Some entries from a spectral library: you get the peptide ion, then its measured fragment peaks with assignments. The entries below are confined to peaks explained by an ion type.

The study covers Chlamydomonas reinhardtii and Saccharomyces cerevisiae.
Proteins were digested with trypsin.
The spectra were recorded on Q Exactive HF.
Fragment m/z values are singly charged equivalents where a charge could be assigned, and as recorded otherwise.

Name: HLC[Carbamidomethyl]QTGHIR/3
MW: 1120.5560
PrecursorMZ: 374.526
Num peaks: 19
84.0450 34 imm(Q-NH3)
86.0970 52 imm(L/I)
101.0709 17 imm(Q)
110.0715 100 imm(H)
112.0870 15 imm(R-NH3)
133.0434 3 imm(C(cam))
158.0928 7 y1-NH3
175.1192 76 y1
213.1354 13 y3++
223.1559 22 a2
251.1505 29 b2
288.2035 27 y2
311.6439 9 b5-H2O++
393.1691 7 b3-H2O
425.2622 18 y3
482.2823 46 y4
583.3306 15 y5
694.3652 7 y6-NH3
711.3874 6 y6
ID confidence: 99%

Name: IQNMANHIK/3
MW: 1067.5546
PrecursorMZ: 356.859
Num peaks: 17
74.0607 11 y1++
84.0450 8 imm(Q-NH3)
84.0813 34 imm(K-NH3)
86.0970 100 imm(L/I)
87.0556 4 imm(N)
101.0716 7 imm(Q)
104.0532 10 imm(M)
110.0718 18 imm(H)
129.1024 45 y1-H2O
130.0863 15 y1-NH3
147.1131 25 y1
242.1506 4 b2
260.1974 5 y2
323.1471 5 int ANH
511.2996 3 y4
582.3371 10 y5
713.3773 2 y6
ID confidence: 98%

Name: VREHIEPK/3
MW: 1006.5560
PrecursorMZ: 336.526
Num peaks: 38
70.0658 41 imm(P)
72.0814 14 imm(V)
74.0606 5 y1++
84.0446 4 imm(E-H2O)
84.0813 63 imm(K-NH3)
86.0970 94 imm(L/I)
101.1076 2 imm(K)
102.0552 8 imm(E)
110.0716 22 imm(H)
112.0870 5 imm(R-NH3)
120.0810 6 b2-NH3++
129.1023 45 y1-H2O
130.0865 16 y1-NH3
147.1129 23 y1
209.0914 6 int EP-H2O
215.1390 4 int IE-CO
225.1238 4 int IE-H2O
226.1550 9 y2-H2O
227.1017 10 int EP
227.1392 5 y2-NH3
239.1507 4 b2-NH3
243.1345 3 int IE
244.1655 56 y2
261.6429 17 b4++
318.1864 11 b5++
355.1979 19 y3-H2O
357.2247 4 a3
385.2197 5 b3
431.2289 8 b7++
454.7514 2 y7++
486.2922 2 y4
494.2874 12 a4
505.2472 3 b4-NH3
522.2786 100 b4
607.3650 4 a5
635.3599 8 b5
764.4048 33 b6
1007.5603 13 precursor
ID confidence: 99%

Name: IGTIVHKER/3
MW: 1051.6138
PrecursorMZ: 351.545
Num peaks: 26
74.0607 2 imm(T)
84.0452 4 imm(E-H2O)
84.0814 12 imm(K-NH3)
86.0970 100 imm(L/I)
102.0552 3 imm(E)
110.0716 11 imm(H)
112.0870 5 imm(R-NH3)
131.0817 4 int GT-CO
157.1082 2 y1-H2O
158.0925 2 y1-NH3
159.0769 3 int GT
171.1131 4 b2
175.1191 24 y1
187.1441 8 int TI-CO
215.1400 3 int TI
237.1345 3 int VH
244.1663 3 a3
254.1497 20 b3-H2O
272.1599 5 b3
432.2568 15 y3
441.7640 5 y7++
569.3152 57 y4
668.3834 45 y5
781.4701 12 y6
921.5258 14 y8-H2O
939.5356 31 y8
ID confidence: 99%